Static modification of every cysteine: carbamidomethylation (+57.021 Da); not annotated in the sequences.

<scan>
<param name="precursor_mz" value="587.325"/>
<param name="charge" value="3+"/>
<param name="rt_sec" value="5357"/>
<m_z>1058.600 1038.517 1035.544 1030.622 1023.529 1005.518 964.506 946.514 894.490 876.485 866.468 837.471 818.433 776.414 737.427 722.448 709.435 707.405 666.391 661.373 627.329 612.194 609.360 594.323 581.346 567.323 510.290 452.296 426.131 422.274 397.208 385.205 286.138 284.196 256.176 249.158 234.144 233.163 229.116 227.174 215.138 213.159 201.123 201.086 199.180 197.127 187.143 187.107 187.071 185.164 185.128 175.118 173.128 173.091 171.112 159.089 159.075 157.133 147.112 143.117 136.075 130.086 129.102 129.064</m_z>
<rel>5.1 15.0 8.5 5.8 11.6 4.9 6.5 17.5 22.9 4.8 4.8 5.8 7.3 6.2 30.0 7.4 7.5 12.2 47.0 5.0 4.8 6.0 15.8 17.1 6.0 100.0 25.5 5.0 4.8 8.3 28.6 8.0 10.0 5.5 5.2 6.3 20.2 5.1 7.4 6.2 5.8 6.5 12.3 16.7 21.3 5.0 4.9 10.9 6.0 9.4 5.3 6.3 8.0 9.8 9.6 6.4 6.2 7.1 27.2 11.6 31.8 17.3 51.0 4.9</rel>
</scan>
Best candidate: unknown
Precursor neutral mass: 1758.953 Da

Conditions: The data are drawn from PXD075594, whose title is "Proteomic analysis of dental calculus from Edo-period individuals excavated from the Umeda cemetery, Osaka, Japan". The sample: organism: Homo sapiens; material: dental calculus (archaeological). Proteolysis: trypsin. The measurements used Q Exactive Plus as the mass spectrometer and HCD for fragmentation.